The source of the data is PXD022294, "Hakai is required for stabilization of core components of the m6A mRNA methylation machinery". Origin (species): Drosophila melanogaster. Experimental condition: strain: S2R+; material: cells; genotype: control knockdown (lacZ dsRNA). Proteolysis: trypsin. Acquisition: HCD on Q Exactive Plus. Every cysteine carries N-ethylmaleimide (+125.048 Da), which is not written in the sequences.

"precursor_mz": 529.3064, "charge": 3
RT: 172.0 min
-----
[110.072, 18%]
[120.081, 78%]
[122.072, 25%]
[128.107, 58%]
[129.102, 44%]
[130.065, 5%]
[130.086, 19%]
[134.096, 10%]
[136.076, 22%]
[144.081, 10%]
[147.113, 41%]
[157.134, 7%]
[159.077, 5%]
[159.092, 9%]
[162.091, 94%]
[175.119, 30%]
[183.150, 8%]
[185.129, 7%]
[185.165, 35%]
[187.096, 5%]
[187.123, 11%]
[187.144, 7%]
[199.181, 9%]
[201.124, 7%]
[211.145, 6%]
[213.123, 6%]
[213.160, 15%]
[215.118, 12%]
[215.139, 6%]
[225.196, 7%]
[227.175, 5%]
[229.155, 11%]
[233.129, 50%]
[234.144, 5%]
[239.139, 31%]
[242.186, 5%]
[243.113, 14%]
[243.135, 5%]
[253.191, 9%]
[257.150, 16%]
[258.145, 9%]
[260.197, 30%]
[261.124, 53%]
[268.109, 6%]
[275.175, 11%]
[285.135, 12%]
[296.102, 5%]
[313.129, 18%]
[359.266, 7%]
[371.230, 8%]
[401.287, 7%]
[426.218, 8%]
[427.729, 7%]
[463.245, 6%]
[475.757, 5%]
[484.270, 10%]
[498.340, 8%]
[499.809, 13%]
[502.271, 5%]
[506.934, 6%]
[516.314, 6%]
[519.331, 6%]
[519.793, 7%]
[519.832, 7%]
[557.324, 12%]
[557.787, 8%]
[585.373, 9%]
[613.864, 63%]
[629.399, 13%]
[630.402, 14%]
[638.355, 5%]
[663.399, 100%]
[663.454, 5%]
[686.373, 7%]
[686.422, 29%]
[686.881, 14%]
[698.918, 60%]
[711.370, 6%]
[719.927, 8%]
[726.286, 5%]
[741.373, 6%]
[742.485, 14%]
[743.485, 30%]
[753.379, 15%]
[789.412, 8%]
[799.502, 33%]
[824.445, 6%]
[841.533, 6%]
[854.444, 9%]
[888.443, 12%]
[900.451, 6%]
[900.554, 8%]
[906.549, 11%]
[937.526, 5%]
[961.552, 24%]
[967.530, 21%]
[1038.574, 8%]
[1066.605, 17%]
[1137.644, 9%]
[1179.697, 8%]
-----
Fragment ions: y1 +K (147.113); y2 +I (260.197); y3 +V (359.266); y8^2 (499.809); y9^2 +D (557.324); y10^2 +L (613.864); y11^2 +V (663.399); y12^2 +A (698.918); b2 +[Acetyl]-FA (261.124); b9^2 (557.787); y1-H2O (129.102); y1-NH3 (130.086); y2-H2O (242.186); b2-H2O (243.113); a1 (162.091); a2 (233.129); imm(F) (120.081)
Possible identities:
- [Acetyl]-FAVLDRNQQLVIK, highly likely, 85%
- other, less likely, 15%
Calculated monoisotopic mass: 1584.8988 Da
Precursor error: -0.9 ppm
Matched intensity: 42%
Bonds covered: 9 of 12
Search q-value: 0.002
From protein: Coatomer subunit alpha (alphaCOP, O77285)
Residues: 426-438